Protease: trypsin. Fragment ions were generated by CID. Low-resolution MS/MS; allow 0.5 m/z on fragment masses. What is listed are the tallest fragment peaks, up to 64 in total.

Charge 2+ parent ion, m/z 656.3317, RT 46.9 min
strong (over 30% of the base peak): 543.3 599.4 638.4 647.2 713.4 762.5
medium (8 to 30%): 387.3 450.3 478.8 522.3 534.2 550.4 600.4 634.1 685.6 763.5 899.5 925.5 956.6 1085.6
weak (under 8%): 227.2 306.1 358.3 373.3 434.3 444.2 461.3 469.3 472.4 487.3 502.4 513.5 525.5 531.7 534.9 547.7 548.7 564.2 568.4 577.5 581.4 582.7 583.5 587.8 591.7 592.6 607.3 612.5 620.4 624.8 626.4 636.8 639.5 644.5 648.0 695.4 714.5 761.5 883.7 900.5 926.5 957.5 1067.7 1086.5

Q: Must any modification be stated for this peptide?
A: Yes, namely a heavy SILAC label on R11.

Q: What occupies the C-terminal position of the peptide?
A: That is arginine (R).

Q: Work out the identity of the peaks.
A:
387.3,y3
502.4,y4
599.4,y5
762.5,y6
899.5,y7
450.3,y7^2+
956.6,y8
478.8,y8^2+
1085.6,y9
543.3,y9^2+
227.2,b2
550.4,b5
713.4,b6
925.5,b8
581.4,y5-H2O
695.4,b6-H2O
522.3,a5
647.2,precursor-H2O^2+
600.4,y5 isotope
714.5,b6 isotope
763.5,y6 isotope
900.5,y7 isotope
926.5,b8 isotope
957.5,y8 isotope
1086.5,y9 isotope

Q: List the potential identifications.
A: LLEGHYPDTTR[+10.0083] (prob. 0.99)